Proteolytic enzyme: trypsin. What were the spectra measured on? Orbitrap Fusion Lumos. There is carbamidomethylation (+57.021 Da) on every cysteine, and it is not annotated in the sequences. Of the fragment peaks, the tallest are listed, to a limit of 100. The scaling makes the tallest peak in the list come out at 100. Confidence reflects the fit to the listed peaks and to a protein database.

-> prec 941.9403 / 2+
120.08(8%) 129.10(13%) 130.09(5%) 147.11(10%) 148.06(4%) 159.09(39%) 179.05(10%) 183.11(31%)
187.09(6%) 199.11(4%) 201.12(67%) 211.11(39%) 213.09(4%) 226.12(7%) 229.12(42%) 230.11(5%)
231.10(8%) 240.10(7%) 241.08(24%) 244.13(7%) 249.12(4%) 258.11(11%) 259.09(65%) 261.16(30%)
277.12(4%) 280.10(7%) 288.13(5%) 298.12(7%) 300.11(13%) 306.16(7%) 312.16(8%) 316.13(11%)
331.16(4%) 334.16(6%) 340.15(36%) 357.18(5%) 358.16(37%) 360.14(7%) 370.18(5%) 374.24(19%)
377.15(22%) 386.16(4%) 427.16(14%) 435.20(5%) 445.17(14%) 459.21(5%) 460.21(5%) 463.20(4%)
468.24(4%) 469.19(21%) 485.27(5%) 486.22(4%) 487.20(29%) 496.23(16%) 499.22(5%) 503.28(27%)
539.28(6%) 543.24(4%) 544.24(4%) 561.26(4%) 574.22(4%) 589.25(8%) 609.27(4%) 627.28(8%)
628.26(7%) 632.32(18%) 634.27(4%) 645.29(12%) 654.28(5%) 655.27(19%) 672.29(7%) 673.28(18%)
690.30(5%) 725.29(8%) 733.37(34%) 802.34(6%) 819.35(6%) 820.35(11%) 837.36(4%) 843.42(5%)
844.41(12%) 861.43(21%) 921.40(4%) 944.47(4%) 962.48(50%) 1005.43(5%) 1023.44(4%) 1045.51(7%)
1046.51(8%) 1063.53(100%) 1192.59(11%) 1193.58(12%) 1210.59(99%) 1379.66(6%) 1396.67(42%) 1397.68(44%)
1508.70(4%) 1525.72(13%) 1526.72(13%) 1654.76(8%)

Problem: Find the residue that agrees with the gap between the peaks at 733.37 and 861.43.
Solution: The difference is 128.06, which corresponds to glutamine (Q), residue mass 128.06.

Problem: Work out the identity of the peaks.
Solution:
y1 +K 147.11
y2 +N 261.16
y3 +L 374.24
y4 +E 503.28
y5 +E 632.32
y6 +T 733.37
y7 +Q 861.43
y8 +T 962.48
y9 +T 1063.53
y10 +F 1210.59
y11 +W 1396.67
y12 +Q(deam) 1525.72
y13 +E 1654.76
b2 +EV 229.12
b3 +E 358.16
b4 +Q(deam) 487.20
b5 +W 673.28
b6 +F 820.35
b7 +T 921.40
y1-18 129.10
y1-17 130.09
y2-17 244.13
y4-18 485.27
y7-18 843.42
y7-17 844.41
y8-18 944.47
y9-18 1045.51
y9-17 1046.51
y10-18 1192.59
y12-17 1508.70
b2-18 211.11
b3-18 340.15
b4-18 469.19
b5-18 655.27
b6-18 802.34
a2 201.12
a4 459.21
a5 645.29
int. TE-18 213.09
int. TE 231.10
int. EQ(deam)-18 241.08
int. FT 249.12
int. EQ(deam) 259.09
int. Q(deam)W-28 288.13
int. WF-28 306.16
int. Q(deam)W 316.13
int. TTQ 331.16
int. WF 334.16
int. ELN 357.18
int. TEE 360.14
int. EQ(deam)W-18 427.16
int. WFT 435.20
int. EQ(deam)W 445.17
int. TQTE 460.21
int. Q(deam)WF 463.20
int. EELN 486.22
int. VEQ(deam)W 544.24
imm(F) 120.08
imm(W) 159.09
y10-18 iso1 1193.58
y11 iso1 1397.68
y12 iso1 1526.72

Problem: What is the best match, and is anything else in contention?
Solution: EVEQ(deam)WFTTQTEELNK - 0.99

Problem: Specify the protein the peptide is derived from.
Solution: Keratin, type I cuticular Ha1 (KRT31, Q15323), residues 242 to 256.

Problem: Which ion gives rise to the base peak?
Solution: The peak at m/z 1063.53 is the ion y9, which here means the last 9 residues (TTQTEELNK), charge 1+.